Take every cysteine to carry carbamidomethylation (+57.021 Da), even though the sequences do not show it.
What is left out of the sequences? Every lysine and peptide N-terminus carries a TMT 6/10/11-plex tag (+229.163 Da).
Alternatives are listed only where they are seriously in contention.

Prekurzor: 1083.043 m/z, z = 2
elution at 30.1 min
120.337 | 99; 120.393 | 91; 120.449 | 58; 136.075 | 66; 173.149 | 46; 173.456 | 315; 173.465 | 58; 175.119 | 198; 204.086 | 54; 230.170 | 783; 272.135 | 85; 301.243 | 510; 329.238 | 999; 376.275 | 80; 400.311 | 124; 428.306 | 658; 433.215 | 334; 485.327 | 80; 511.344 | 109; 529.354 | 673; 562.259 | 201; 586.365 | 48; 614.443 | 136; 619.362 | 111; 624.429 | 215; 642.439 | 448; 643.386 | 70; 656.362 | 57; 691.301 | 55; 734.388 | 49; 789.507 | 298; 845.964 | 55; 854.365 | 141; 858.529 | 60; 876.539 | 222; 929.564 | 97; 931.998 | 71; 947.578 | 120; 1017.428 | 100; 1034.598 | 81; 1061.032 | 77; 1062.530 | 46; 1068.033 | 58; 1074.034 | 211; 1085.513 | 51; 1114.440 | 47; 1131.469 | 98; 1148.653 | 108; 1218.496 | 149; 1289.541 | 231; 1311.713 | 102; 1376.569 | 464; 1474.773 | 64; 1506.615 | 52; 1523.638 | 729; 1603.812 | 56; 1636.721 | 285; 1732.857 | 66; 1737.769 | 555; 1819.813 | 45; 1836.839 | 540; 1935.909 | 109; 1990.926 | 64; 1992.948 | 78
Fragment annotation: y1 +R (175.119) | y4 +GSN (433.215) | y5 +E (562.259) | y6 +E (691.301) | y7 +Y (854.365) | y8 +Y (1017.428) | y9 +N (1131.469) | y10 +S (1218.496) | y11 +A (1289.541) | y12 +S (1376.569) | y13 +F (1523.638) | y14 +I (1636.721) | y15 +T (1737.769) | y16 +V (1836.839) | b1 +V (329.238) | b2 +V (428.306) | b3 +T (529.354) | b4 +I (642.439) | b5 +F (789.507) | b6 +S (876.539) | b7 +A (947.578) | b8 +S (1034.598) | b9 +N (1148.653) | b10 +Y (1311.713) | b11 +Y (1474.773) | b12 +E (1603.812) | b13 +E (1732.857) | y2-NH3 (272.135) | y9-NH3 (1114.440) | y13-NH3 (1506.615) | y16-NH3 (1819.813) | b3-H2O (511.344) | b4-H2O (624.429) | b6-H2O (858.529) | b7-H2O (929.564) | a1 (301.243) | a2 (400.311) | a4 (614.443) | precursor-H2O 2+ (1074.034) | imm Y (136.075) | whole tag (230.170)
Match: VVTIFSASNYYEEGSNR
P(correct): 99%
Theoretical neutral mass: 2164.0640 Da | Matched intensity: 85% | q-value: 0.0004 | Stretches of unproven order: G14-N16

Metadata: The sample was prepared from Homo sapiens. Experimental condition: material: sperm from semen; clinical group: normal. Peptides were produced with trypsin as the protease. Mass spectrometer Orbitrap Fusion, fragmentation HCD.